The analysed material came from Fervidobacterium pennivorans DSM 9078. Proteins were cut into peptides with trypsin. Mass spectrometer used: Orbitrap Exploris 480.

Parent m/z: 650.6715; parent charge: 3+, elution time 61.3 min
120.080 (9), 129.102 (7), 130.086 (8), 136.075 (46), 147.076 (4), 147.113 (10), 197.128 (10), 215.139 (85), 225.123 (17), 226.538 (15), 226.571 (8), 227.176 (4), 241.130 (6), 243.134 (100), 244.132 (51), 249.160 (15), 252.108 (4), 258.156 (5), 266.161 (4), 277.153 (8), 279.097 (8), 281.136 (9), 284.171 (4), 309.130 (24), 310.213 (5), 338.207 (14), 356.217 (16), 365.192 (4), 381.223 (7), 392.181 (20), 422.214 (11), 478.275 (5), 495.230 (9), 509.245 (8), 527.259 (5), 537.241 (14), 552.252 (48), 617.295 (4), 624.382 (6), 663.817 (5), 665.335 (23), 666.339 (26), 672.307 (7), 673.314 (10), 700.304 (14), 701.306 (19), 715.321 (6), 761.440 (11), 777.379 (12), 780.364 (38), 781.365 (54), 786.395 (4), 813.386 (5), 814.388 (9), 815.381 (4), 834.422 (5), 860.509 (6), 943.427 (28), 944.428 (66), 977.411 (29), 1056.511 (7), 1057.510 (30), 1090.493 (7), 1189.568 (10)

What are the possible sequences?
TRPGDMGFDIVHLNLHK, probability 99%

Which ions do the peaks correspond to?
120.080 immonium F | 129.102 y1-H2O | 130.086 y1-NH3 | 147.113 y1 | 241.130 b2-NH3 | 258.156 b2 | 266.161 y2-H2O | 284.171 y2 | 381.223 y6++ | 509.245 b5-H2O | 527.259 b5 | 537.241 b10-NH3++ | 624.382 y5 | 663.817 b12++ | 715.321 b7 | 761.440 y6 | 777.379 b14++ | 860.509 y7 | 977.411 b9 | 1090.493 b10 | 1189.568 b11

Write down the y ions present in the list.
y1, y2, y5, y6 and y7.

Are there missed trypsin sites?
No site was missed.

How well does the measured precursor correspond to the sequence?
We calculate m/z 650.6720, so the error is -0.8 ppm.

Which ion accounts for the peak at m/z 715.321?
The ion b7 gives the peak at m/z 715.321; it corresponds to the first 7 residues (TRPGDMG), charge 1+.